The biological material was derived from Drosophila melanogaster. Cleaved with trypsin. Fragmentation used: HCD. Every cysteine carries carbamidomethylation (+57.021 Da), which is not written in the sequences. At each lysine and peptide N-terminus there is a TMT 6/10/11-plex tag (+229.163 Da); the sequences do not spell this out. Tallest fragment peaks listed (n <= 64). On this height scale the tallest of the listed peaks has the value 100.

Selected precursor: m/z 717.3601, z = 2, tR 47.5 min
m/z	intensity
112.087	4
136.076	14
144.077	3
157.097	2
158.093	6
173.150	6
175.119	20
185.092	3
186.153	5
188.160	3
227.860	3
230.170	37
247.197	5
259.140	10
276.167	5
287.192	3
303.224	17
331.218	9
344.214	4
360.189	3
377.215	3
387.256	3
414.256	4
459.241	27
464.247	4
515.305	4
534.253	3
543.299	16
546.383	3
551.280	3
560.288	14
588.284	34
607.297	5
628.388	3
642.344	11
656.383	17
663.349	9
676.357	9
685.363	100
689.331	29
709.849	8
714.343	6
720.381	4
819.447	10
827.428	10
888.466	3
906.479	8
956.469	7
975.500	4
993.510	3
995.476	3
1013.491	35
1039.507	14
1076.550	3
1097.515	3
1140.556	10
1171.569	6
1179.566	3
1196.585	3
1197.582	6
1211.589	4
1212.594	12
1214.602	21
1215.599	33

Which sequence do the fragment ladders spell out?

The precursor m/z of 717.3601 at charge 2+ translates to a neutral mass of 1432.706 Da.

Starting from water plus a proton (19.018), the y series reads from the C-terminus:
y1 175.119: +156.101 = R
y2 276.167: +101.048 = T
y3 377.215: +101.048 = T
y4 464.247: +87.032 = S
y5 551.280: +87.033 = S
y6 714.343: +163.063 = Y
y7 827.428: +113.085 = L/I
y8 956.469: +129.041 = E
From the final y ion to the full peptide (MH+): 477.24 = a mass that would fit M(+15.99) + T, after taking off the terminal +229.16

Reading the b ions from the N-terminus, with a proton (1.007) as the start:
b1 331.218: +330.211 = T with the terminal +229.16
b3 607.297: +276.079 = a mass that would fit E + M(+15.99)
b4 720.381: +113.084 = L/I

b 331.218 plus y 956.469 differs from the neutral mass plus two protons by 147.03 = M(+15.99)

Record: peptide TM[+15.9949]EIYSSTTR, matched; mass 1432.707 Da, calculated. The mass differences alone cannot distinguish L from I.

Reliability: very high, 99%
Ions assigned: y1 175.119; y2 276.167; y3 377.215; y4 464.247; y5 551.280; y6 714.343; y7 827.428; y8 956.469; b1 331.218; b3 607.297; b4 720.381; y1-NH3 158.093; y2-NH3 259.140; y3-NH3 360.189; y5-NH3 534.253; b2-CH4SO 414.256; b3-CH4SO 543.299; b4-CH4SO 656.383; b5-CH4SO 819.447; b6-CH4SO 906.479; b7-CH4SO 993.510; b7-H2O 1039.507; b8-H2O 1140.556; a1 303.224; precursor-CH4SO++ 685.363; imm R-NH3 112.087; imm Y 136.076; tag ion 230.170